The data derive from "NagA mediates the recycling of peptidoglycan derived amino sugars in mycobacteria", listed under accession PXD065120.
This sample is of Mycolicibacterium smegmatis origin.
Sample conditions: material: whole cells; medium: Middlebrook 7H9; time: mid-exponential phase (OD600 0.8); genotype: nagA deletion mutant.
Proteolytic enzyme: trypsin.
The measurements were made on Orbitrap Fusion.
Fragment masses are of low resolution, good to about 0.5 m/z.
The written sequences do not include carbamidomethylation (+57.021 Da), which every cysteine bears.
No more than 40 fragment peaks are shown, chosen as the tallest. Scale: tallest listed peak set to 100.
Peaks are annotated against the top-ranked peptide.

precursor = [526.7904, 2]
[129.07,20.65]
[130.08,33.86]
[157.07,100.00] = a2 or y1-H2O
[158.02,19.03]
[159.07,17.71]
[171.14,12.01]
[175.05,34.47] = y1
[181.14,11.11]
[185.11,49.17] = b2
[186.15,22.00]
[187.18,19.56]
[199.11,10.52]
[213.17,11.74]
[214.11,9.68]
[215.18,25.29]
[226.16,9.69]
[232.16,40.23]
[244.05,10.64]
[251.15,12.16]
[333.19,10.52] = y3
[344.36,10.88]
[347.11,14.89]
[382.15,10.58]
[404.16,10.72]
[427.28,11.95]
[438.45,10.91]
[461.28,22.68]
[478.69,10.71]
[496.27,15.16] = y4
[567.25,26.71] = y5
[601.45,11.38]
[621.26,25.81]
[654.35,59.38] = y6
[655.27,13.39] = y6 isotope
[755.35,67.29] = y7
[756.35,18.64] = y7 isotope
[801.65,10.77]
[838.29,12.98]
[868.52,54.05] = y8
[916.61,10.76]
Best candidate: AILTSAYASR [0.99]
PTMs: none | Molecular formula: C46H77N13O15 | Monoisotopic mass: 1051.5662 Da | Backbone bonds with an ion: 7 of 9 | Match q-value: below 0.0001 | Precursor neutral mass: 1051.566 Da | Order taken from the database: A1-I2, A8-S9